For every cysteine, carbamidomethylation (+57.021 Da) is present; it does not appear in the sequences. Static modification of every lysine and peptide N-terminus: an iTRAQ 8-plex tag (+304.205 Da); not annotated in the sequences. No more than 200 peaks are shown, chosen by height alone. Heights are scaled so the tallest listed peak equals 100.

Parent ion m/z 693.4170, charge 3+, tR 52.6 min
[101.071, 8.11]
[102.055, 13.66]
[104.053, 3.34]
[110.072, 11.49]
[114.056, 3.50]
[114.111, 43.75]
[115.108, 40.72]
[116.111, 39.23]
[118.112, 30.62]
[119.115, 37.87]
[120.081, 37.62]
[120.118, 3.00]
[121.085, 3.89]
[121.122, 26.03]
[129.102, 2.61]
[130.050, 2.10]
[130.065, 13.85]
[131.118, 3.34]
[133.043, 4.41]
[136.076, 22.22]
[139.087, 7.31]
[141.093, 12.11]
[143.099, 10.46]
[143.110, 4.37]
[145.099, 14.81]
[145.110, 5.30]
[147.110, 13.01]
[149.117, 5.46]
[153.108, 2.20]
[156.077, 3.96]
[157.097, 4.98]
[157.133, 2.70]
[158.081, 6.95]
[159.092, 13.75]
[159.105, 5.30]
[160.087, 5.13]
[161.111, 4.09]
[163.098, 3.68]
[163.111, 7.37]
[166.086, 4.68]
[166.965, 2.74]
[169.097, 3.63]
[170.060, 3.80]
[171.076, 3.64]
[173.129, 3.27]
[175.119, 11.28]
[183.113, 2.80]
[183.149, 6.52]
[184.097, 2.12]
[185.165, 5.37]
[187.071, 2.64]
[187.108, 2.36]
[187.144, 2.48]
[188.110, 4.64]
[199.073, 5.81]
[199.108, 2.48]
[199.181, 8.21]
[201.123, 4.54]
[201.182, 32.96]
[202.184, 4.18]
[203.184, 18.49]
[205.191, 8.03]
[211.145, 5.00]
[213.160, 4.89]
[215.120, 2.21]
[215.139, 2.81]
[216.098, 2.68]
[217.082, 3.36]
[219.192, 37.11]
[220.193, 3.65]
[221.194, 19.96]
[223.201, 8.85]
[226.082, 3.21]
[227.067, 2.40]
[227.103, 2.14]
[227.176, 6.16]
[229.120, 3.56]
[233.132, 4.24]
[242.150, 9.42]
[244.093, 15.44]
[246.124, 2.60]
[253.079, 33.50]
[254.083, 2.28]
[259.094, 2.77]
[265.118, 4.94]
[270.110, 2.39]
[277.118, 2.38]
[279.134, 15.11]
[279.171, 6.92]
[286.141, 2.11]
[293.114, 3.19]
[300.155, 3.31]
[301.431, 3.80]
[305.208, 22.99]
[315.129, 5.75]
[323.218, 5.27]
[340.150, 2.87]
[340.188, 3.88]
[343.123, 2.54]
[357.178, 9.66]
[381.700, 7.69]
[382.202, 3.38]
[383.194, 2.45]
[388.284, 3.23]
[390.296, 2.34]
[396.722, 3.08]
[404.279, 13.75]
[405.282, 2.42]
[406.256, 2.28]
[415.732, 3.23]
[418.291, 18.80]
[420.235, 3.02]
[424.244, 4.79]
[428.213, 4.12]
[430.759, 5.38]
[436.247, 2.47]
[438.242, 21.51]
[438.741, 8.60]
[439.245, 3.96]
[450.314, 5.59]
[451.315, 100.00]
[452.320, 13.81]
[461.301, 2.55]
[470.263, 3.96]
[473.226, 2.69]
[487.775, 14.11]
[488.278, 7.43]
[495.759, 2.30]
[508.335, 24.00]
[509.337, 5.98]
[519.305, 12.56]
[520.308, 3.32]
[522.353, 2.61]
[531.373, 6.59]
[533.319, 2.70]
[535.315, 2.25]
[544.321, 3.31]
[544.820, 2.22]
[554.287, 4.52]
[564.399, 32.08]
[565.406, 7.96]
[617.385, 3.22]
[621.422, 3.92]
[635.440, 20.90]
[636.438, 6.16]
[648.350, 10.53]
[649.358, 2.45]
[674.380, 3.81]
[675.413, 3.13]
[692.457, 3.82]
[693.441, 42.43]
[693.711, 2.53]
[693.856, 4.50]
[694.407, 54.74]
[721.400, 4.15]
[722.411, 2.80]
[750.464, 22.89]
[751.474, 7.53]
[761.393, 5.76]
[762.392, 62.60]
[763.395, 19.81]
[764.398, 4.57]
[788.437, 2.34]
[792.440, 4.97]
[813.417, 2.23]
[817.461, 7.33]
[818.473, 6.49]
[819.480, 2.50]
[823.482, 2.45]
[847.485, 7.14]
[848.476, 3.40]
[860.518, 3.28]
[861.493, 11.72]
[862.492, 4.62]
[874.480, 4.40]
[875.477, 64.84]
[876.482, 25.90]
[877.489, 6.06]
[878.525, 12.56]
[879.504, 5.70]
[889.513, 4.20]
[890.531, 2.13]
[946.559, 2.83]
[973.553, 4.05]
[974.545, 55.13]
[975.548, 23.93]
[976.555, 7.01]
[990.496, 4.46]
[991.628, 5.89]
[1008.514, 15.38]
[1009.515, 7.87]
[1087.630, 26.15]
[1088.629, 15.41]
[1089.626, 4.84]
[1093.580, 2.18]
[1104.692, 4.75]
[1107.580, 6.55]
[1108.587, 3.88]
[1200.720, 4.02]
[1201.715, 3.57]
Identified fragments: 451.315 = y1 +K; 564.399 = y2 +I; 635.440 = y3 +A; 750.464 = y4 +D; 878.525 = y5 +Q; 1104.692 = y7 +LL; 404.279 = b1 +V; 519.305 = b2 +D; 648.350 = b3 +E; 762.392 = b4 +N; 875.477 = b5 +I; 974.545 = b6 +V; 1087.630 = b7 +L; 1200.720 = b8 +L; 860.518 = y5-H2O; 861.493 = y5-NH3; 430.759 = y5-H2O²⁺; 847.485 = a5; 300.155 = int(DAI); 315.129 = int(QDA); 357.178 = int(ENI); 428.213 = int(LQDA); 470.263 = int(LLQD); 101.071 = Imm-Q; 102.055 = Imm-E; 114.111 = reporter ion; 115.108 = reporter ion; 116.111 = reporter ion; 118.112 = reporter ion; 119.115 = reporter ion; 120.118 = reporter ion; 121.122 = reporter ion; 405.282 = b1 isotope; 452.320 = y1 isotope; 520.308 = b2 isotope; 565.406 = y2 isotope; 636.438 = y3 isotope; 649.358 = b3 isotope; 751.474 = y4 isotope; 763.395 = b4 isotope; 764.398 = b4 2nd isotope; 862.492 = y5-NH3 isotope; 876.482 = b5 isotope; 877.489 = b5 2nd isotope; 975.548 = b6 isotope; 976.555 = b6 2nd isotope; 1088.629 = b7 isotope; 1089.626 = b7 2nd isotope; 1201.715 = b8 isotope
Proposed peptides:
* VDENIVLLQDAIK [near certain, 99%]
Modifications: only the fixed ones
Intensity explained: 46%
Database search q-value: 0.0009
Taxon: Penaeus vannamei
Observed mass: 2077.229 Da
Order not shown by the fragments: none

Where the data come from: The sample was prepared from Penaeus vannamei. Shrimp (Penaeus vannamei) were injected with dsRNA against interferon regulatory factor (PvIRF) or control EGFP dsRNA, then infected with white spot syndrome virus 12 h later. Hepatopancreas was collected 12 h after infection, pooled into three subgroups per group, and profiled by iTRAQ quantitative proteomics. The sample: material: hepatopancreas; treatment: white spot syndrome virus infection; time: 12 h post infection. Enzyme used for proteolysis: trypsin. The mass spectrometer used for acquisition was Q Exactive HF.